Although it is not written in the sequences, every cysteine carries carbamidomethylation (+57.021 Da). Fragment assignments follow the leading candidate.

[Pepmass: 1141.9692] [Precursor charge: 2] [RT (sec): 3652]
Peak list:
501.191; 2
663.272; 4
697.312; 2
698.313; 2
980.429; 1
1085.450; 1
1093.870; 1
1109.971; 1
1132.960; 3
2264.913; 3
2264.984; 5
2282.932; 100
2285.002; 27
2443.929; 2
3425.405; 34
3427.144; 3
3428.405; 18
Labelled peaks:
663.272: y5
501.191: b5
697.312: b7 +PV
980.429: b9 +PW
1109.971: p-CH4SO^2+
1132.960: p-H2O^2+
2282.932: p
Candidates:
1. NPDSSPVPWCYTTDPDM[Oxidation]ER, probability 60%

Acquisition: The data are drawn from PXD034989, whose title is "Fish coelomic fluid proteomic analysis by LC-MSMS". enzyme=trypsin. MS/MS acquired on timsTOF Pro.